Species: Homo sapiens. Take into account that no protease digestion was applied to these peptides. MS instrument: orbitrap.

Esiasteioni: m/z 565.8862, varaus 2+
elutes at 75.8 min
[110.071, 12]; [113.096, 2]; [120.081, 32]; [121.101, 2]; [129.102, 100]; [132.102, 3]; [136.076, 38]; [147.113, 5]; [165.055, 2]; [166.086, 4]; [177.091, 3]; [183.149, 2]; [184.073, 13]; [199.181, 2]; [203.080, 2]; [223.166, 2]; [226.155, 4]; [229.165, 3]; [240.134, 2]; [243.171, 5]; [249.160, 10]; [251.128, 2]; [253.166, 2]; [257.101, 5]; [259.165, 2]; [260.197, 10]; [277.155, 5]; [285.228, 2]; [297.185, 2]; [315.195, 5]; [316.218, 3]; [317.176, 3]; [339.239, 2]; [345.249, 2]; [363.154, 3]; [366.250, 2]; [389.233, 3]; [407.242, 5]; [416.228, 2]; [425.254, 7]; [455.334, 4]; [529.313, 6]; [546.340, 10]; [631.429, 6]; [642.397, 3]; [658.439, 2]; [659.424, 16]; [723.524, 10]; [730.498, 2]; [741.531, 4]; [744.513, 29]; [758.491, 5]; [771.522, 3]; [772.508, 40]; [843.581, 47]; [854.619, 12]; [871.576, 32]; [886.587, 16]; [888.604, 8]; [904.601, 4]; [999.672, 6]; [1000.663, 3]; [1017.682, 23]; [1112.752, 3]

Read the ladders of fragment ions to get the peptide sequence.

For the precursor at m/z 565.8862 in charge state 2+, the neutral mass is 1129.758 Da.

We read the y series from the C-terminus, starting from water plus a proton (19.018):
y1 132.102: +113.084 = L/I
y2 260.197: +128.095 = K
y(n) 741.531: +481.334 = unidentified residues
y(n) 854.619: +113.088 = L/I
y(n) 1017.682: +163.063 = Y
Delta mass, final y ion to intact peptide (MH+): 113.08 = L/I

The b ladder begins at 1.007 (a proton) and is read from the N-terminus:
b2 277.155: +276.148 = a gap consistent with L/I + Y
b4 546.340: +269.185 = a gap consistent with L/I + R
b5 659.424: +113.084 = L/I
b6 772.508: +113.084 = L/I
b7 871.576: +99.068 = V
b8 999.672: +128.096 = K
Delta mass, final b ion to full peptide (MH+ minus water): 113.08 = L/I

b 546.340 plus y 741.531 differs from the neutral mass plus two protons by 156.10 = R

This spectrum was matched to IYLRLLVKL, which has a computed mass of 1129.759 Da. Caveat: nothing in these steps tells L from I.

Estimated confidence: 99%
Interpreted peaks:
843.58  a7
772.51  b6
136.08  immonium Y
871.58  b7
744.51  a6
1017.68  y8
659.42  b5
854.62  y7
546.34  b4
249.16  a2
260.20  y2
631.43  a5
999.67  b8
529.31  b4-NH3
277.16  b2
243.17  y2-NH3
741.53  y6
642.40  b5-NH3
1000.66  y8-NH3
132.10  y1